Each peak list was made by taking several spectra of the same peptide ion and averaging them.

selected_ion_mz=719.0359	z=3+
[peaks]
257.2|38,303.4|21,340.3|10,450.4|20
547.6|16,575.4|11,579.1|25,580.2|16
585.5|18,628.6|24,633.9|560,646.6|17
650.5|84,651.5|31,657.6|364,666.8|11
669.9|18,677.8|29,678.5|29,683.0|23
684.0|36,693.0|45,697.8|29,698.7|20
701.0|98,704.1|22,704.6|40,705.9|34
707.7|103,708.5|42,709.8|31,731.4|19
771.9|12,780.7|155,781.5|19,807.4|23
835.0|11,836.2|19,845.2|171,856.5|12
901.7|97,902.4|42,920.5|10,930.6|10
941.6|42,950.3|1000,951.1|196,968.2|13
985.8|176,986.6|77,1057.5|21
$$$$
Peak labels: 257.2 [b3], 303.4 [y2], 450.4 [b5-NH3], 633.9 [y15+++], 650.5 [y10++], 657.6 [y16+++], 678.5 [y5], 780.7 [y12++], 807.4 [y6], 845.2 [y13++], 901.7 [y14++], 950.3 [y15++], 985.8 [y16++], 1057.5 [y8]
Peptide call: ANAPLEIFNQHLEFVEQR [confident]
Mods: none; Cleavages seen: 10 of 17; Source protein: Multicopy suppressor of chk1 protein 1 (msc1, Q9UT79); Order not fixed by the main ion series: A1-N2, I7-F8, N9-Q10, H11-L12, F14-E16, Q17-R18

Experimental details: The sample derives from Schizosaccharomyces pombe. The method of fragmentation was CID. The fragment scans are low resolution (about ±0.5 m/z).